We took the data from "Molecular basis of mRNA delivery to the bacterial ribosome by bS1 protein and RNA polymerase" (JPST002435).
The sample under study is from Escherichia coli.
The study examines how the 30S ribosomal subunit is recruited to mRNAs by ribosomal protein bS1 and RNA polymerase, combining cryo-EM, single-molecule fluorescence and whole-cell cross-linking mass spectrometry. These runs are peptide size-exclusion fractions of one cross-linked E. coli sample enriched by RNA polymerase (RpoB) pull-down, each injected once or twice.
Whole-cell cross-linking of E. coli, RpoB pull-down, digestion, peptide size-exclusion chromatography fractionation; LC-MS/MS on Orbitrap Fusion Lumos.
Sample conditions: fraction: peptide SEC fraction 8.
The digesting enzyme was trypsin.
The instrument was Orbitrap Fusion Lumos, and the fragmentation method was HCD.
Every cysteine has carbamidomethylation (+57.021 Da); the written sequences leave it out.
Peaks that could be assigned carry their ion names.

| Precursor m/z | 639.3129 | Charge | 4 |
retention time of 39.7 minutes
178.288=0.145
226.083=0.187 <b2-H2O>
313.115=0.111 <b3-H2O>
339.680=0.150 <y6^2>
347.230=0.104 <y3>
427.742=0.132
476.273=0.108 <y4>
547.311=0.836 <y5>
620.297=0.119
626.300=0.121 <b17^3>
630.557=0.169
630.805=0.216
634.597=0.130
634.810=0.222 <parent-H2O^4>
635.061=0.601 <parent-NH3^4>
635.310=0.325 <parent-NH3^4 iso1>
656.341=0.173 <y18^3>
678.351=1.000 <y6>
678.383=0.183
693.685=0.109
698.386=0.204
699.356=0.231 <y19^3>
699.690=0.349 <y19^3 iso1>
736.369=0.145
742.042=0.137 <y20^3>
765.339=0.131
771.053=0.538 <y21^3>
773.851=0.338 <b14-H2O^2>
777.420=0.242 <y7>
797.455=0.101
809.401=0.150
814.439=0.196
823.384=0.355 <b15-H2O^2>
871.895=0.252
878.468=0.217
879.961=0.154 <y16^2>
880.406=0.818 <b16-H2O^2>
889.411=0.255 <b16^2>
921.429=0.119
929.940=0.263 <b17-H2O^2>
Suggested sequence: ENSQEAHEAIRPSDVNVMAESLK
Match probability: 90%
Mods: none
Elemental formula: C105H172N32O40S
Share of listed intensity explained: 74%
Source protein: DNA topoisomerase 1 (topA, P06612)
Protein's organism: Escherichia coli
Order not shown by the fragments: E1-N2, A6-H7, E8-N16, S21-K23